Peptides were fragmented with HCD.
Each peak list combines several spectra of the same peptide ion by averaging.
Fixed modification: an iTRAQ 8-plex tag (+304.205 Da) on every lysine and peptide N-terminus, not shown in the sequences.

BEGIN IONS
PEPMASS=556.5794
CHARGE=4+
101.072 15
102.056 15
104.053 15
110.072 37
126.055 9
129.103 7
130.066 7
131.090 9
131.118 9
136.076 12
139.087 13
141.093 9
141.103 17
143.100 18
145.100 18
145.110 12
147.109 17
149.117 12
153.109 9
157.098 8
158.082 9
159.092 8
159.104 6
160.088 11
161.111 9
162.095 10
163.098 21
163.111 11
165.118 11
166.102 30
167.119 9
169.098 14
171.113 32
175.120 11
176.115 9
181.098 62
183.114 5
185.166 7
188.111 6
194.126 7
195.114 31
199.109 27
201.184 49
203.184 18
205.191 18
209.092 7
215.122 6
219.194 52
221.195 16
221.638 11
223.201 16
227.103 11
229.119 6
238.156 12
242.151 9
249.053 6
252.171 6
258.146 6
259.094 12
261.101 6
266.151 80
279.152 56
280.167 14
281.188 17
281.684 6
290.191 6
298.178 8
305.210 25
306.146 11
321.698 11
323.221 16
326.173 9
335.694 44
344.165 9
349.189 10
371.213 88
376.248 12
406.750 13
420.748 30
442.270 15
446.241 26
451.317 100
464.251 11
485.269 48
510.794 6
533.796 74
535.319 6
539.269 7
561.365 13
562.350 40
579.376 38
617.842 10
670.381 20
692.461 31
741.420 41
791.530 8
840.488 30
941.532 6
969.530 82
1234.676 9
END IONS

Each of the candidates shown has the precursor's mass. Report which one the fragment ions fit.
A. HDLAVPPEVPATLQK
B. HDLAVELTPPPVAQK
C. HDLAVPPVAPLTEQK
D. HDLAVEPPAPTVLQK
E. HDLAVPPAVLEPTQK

Candidate D. b and y ions matched to peaks: 13 for A, 14 for B, 12 for C, 19 for D and 12 for E.

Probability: 99%
Assigned peaks:
- imm Q, 101.07
- imm E, 102.06
- imm H, 110.07
- PA-CO internal, 141.10
- PP-CO internal, 167.12
- PA internal, 169.10
- AV internal, 171.11
- PT-H2O internal, 181.10
- PP internal, 195.11
- PT internal, 199.11
- EP-H2O internal, 209.09
- b1(2+), 221.64
- EP internal, 227.10
- DL internal, 229.12
- LQ internal, 242.15
- PPA internal, 266.15
- b2(2+), 279.15
- PTV-H2O internal, 280.17
- y2(2+), 290.19
- PTV internal, 298.18
- tag ion, 305.21
- VEP internal, 326.17
- b3(2+), 335.69
- b4(2+), 371.21
- b5(2+), 420.75
- b1, 442.27
- y1, 451.32
- PPAPT internal, 464.25
- b6(2+), 485.27
- b7(2+), 533.80
- y2-H2O, 561.37
- y2-NH3, 562.35
- y2, 579.38
- b9(2+), 617.84
- b3, 670.38
- y3, 692.46
- b4, 741.42
- y4, 791.53
- b5, 840.49
- a6, 941.53
- b6, 969.53
- b9, 1234.68